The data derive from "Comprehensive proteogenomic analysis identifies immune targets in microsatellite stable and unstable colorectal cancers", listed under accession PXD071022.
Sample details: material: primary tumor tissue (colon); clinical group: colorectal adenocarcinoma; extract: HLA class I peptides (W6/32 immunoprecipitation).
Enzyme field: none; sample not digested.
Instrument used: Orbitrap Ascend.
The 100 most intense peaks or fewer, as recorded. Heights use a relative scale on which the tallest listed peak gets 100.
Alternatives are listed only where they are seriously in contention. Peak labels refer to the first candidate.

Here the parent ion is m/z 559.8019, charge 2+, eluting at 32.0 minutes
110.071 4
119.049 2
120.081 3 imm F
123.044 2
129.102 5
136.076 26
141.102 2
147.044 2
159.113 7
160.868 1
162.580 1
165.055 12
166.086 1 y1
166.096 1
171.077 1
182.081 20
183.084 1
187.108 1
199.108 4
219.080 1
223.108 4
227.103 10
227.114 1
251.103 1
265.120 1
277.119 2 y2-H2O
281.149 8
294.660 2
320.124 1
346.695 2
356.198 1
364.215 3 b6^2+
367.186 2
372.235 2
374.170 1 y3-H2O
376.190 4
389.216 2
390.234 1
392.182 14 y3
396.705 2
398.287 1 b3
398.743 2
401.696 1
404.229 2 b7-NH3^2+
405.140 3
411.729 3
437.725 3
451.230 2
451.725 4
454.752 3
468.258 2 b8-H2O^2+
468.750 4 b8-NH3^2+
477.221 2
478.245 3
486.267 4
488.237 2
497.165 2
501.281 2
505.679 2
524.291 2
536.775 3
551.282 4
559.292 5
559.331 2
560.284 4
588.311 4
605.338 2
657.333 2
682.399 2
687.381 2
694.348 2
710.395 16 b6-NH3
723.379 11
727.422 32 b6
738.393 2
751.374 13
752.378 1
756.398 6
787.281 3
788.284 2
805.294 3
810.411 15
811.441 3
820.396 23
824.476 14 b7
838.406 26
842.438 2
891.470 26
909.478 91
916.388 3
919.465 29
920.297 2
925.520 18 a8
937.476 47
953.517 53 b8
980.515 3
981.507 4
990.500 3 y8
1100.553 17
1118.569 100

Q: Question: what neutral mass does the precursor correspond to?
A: 1117.589 Da; that is (m/z − 1.00728) times 2.

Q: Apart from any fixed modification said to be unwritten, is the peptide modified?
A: The answer is no.

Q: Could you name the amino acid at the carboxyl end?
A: Phenylalanine (F)

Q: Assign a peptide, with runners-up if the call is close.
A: KLRQSNPEF
ID confidence: 95%
Probable co-eluting peptide: SRKESYSVY [z=2] - y1 182.081, y2 281.149, b3 372.235, b4 501.281, b5 588.311, b6 751.374, b7 838.406, b8 937.476